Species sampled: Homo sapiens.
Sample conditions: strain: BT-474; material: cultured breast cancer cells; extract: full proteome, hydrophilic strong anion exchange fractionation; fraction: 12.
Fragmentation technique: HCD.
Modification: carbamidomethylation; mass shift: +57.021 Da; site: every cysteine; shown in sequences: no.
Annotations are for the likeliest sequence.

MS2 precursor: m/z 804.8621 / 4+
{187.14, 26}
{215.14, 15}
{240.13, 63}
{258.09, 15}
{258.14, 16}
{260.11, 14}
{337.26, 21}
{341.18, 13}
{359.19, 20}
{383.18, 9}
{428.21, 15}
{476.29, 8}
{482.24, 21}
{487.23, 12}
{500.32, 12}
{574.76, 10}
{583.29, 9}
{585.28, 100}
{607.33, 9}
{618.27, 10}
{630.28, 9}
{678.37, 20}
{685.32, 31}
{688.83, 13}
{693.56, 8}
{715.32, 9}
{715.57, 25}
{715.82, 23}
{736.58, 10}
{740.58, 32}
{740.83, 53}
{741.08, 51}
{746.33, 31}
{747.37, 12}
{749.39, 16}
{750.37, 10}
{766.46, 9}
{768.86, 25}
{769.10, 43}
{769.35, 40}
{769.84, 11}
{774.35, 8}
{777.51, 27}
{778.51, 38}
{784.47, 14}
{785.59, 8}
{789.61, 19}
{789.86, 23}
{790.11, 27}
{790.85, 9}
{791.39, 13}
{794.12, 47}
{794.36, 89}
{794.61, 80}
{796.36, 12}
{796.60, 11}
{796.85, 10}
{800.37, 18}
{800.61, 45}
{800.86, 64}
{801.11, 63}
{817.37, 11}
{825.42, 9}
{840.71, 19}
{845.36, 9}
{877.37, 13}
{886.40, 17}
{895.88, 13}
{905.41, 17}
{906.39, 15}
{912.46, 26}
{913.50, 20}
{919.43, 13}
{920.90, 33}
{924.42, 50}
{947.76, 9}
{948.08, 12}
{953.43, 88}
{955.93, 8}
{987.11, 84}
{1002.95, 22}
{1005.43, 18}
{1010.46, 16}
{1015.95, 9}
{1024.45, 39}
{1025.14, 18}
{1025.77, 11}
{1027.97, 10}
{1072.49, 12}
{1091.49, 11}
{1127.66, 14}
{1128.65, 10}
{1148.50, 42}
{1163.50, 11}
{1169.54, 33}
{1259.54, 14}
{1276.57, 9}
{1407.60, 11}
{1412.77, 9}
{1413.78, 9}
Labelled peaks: y13^2+ 746.33 | y25^2+ 1407.60 | b2 +TL 215.14 | b10-H2O^2+ 487.23 | b15-H2O^2+ 774.35 | a2 187.14 | p-H2O^4+ 800.37 | p-NH3^4+ 800.61 | p-NH3^4+ isotope 800.86 | p-NH3^4+ 2nd isotope 801.11
Peptide call: TLTSGGHAEHEGKPYCNHPCYAAMFGPK[+42.0106]G
How sure: 45%
Alternative assignments: [+42.0106]-TLTSGGHAEHEGKPYCNHPCYAAMFGPKG (10%)
The fragments leave the site open.
Precursor neutral mass: 3215.419 Da